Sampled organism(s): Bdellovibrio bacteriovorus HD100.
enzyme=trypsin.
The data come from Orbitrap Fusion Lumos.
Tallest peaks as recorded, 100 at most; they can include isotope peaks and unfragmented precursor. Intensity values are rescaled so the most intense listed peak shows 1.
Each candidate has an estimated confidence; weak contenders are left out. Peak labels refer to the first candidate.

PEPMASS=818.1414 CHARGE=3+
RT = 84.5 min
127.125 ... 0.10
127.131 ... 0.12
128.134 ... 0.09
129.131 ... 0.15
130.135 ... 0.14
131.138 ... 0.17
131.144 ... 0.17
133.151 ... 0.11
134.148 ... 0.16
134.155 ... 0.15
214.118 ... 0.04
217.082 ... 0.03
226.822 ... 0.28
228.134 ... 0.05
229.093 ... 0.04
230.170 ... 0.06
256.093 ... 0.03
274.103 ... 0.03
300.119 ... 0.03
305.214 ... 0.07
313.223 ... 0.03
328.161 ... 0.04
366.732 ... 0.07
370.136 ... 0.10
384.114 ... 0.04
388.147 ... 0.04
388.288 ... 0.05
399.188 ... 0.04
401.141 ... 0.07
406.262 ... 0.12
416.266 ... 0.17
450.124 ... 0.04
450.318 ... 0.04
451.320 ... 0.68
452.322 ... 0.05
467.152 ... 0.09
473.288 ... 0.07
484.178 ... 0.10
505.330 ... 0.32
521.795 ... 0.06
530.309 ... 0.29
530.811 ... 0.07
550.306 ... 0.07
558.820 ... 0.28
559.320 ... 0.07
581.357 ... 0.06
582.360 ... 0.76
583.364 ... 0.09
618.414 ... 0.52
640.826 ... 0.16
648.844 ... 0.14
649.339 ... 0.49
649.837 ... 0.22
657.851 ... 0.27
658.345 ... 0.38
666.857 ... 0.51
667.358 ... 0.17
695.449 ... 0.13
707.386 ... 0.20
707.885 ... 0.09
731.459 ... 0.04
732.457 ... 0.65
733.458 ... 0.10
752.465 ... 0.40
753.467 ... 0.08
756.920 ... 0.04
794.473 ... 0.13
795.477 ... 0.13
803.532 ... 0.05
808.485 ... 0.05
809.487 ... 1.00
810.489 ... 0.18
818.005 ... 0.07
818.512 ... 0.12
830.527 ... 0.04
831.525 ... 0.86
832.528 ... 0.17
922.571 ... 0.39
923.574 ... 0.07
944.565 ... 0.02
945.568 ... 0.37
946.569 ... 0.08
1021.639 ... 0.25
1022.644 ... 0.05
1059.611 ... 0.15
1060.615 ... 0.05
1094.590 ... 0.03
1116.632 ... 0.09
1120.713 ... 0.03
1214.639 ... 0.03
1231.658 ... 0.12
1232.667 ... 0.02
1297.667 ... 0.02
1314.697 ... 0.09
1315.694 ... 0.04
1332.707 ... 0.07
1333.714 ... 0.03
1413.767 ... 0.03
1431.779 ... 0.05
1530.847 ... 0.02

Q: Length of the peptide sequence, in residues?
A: A total of 18 residues.

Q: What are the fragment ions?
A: 451.320 y1, 582.360 y2, 695.449 y3, 752.465 y4, 809.487 y5, 922.571 y6, 1021.639 y7, 1120.713 y8, 406.262 b1, 505.330 b2, 618.414 b3, 732.457 b4, 831.525 b5, 945.568 b6, 1059.611 b7, 1116.632 b8, 1231.658 b9, 1332.707 b10, 1431.779 b11, 1530.847 b12, 1214.639 b9-NH3, 1314.697 b10-H2O, 1413.767 b11-H2O, 803.532 a5, 214.118 int. NV, 217.082 int. DT, 228.134 int. IN, 229.093 int. NN, 256.093 int. GDT-H2O, 274.103 int. GDT, 328.161 int. NVN, 388.147 int. NGDT, 401.141 int. NNGD, 305.214 intact tag, 127.125 tag reporter, 127.131 tag reporter, 128.134 tag reporter, 129.131 tag reporter, 130.135 tag reporter, 131.138 tag reporter, 131.144 tag reporter, 133.151 tag reporter, 134.148 tag reporter, 134.155 tag reporter, 452.322 y1 iso1, 583.364 y2 iso1, 733.458 b4 iso1, 753.467 y4 iso1, 810.489 y5 iso1, 832.528 b5 iso1, 923.574 y6 iso1, 946.569 b6 iso1, 1022.644 y7 iso1, 1060.615 b7 iso1, 1232.667 b9 iso1, 1315.694 b10-H2O iso1, 1333.714 b10 iso1

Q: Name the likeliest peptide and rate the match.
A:
- (tmtpro)-TVINVNNGDTVVLGGLMK(tmtpro) (confidence 0.99)

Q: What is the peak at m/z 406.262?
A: m/z 406.262 is identified as b1, representing the first residue (T), charge 1+.

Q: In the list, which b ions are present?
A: b1, b2, b3, b4, b5, b6, b7, b8, b9, b10, b11 and b12.